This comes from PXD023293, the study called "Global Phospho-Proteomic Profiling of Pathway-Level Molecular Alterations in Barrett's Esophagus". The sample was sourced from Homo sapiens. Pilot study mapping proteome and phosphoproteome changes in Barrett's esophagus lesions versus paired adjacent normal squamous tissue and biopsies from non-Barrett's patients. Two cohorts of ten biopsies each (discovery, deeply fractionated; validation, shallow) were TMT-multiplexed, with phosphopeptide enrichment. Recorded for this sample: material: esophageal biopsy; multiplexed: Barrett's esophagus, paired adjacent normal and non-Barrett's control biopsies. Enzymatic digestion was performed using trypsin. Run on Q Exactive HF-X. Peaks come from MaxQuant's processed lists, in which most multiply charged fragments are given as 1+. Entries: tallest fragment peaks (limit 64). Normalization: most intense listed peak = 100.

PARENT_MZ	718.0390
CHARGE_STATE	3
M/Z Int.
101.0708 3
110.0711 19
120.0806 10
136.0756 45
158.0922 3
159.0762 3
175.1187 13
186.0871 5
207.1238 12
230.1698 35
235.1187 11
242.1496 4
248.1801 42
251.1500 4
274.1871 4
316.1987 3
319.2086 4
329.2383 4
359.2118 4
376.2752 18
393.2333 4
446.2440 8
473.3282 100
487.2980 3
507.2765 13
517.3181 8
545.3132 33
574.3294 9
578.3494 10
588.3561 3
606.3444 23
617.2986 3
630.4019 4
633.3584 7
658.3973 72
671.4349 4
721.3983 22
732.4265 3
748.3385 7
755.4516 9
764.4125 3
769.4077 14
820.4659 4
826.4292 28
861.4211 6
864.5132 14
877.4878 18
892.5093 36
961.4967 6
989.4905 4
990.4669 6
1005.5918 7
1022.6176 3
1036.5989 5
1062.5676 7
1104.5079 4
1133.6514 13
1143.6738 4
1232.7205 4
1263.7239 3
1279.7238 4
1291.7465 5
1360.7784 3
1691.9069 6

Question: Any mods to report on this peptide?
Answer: Yes. To be listed: a TMT 6/10/11-plex tag on the N-terminus.

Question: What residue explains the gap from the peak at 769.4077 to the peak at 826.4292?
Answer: The interval measures 57.0215 and matches glycine (G), residue mass 57.0215.

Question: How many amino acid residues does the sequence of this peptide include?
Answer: The peptide is 17 residues long.

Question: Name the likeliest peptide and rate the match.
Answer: [+229.1629]-YNVYGYTGQGVFSNVVR
Certainty: 99%

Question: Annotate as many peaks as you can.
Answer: 101.0708 [imm(Q)] | 120.0806 [imm(F)] | 136.0756 [imm(Y)] | 158.0922 [y1-NH3] | 175.1187 [y1] | 230.1698 [whole tag] | 274.1871 [y2] | 393.2333 [b1] | 487.2980 [y4] | 507.2765 [b2] | 574.3294 [y5] | 578.3494 [a3] | 606.3444 [b3] | 721.3983 [y6] | 769.4077 [b4] | 820.4659 [y7] | 826.4292 [b5] | 877.4878 [y8] | 961.4967 [a6] | 989.4905 [b6] | 1062.5676 [y10]

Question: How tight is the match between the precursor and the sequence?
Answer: The mass error is 0.0 ppm, as the calculated m/z is 718.0390.

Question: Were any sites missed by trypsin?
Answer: No, none.

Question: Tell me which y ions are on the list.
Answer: y1, y2, y4, y5, y6, y7, y8 and y10.

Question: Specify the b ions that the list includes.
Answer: b1, b2, b3, b4, b5 and b6.